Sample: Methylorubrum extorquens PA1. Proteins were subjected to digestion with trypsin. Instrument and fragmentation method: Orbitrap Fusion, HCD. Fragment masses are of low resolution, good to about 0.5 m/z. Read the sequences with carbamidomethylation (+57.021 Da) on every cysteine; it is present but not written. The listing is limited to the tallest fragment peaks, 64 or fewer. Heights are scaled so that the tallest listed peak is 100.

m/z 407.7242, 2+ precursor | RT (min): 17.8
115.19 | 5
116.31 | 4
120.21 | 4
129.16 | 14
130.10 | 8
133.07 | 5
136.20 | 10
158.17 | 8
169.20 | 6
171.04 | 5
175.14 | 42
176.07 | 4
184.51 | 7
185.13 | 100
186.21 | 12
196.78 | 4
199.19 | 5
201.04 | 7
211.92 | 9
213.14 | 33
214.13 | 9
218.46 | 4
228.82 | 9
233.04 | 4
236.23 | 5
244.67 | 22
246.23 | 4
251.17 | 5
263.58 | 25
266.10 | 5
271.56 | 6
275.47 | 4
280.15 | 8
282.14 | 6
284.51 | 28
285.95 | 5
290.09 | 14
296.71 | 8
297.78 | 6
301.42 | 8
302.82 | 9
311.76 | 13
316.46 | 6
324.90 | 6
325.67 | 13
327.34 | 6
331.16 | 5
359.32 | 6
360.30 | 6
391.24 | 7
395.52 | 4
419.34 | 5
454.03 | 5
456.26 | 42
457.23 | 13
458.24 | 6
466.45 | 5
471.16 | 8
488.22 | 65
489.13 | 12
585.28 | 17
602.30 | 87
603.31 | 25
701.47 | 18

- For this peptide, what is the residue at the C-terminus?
  The residue is arginine (R).

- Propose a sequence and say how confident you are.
  IVNPTDR (very strong, 99%)

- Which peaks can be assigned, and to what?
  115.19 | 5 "?"
116.31 | 4 "?"
120.21 | 4 "?"
129.16 | 14 "?"
130.10 | 8 "?"
133.07 | 5 "?"
136.20 | 10 "?"
158.17 | 8 "y1-NH3"
169.20 | 6 "?"
171.04 | 5 "?"
175.14 | 42 "y1"
176.07 | 4 "?"
184.51 | 7 "?"
185.13 | 100 "a2"
186.21 | 12 "?"
196.78 | 4 "?"
199.19 | 5 "?"
201.04 | 7 "?"
211.92 | 9 "?"
213.14 | 33 "b2"
214.13 | 9 "?"
218.46 | 4 "?"
228.82 | 9 "?"
233.04 | 4 "?"
236.23 | 5 "?"
244.67 | 22 "y4^2"
246.23 | 4 "?"
251.17 | 5 "?"
263.58 | 25 "?"
266.10 | 5 "?"
271.56 | 6 "?"
275.47 | 4 "?"
280.15 | 8 "?"
282.14 | 6 "?"
284.51 | 28 "?"
285.95 | 5 "?"
290.09 | 14 "y2"
296.71 | 8 "?"
297.78 | 6 "?"
301.42 | 8 "?"
302.82 | 9 "?"
311.76 | 13 "?"
316.46 | 6 "?"
324.90 | 6 "?"
325.67 | 13 "?"
327.34 | 6 "b3"
331.16 | 5 "?"
359.32 | 6 "?"
360.30 | 6 "?"
391.24 | 7 "y3"
395.52 | 4 "?"
419.34 | 5 "?"
454.03 | 5 "?"
456.26 | 42 "?"
457.23 | 13 "?"
458.24 | 6 "?"
466.45 | 5 "?"
471.16 | 8 "?"
488.22 | 65 "y4"
489.13 | 12 "y4 isotope"
585.28 | 17 "y5-NH3"
602.30 | 87 "y5"
603.31 | 25 "y5 isotope"
701.47 | 18 "y6"

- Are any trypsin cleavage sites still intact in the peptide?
  It has none.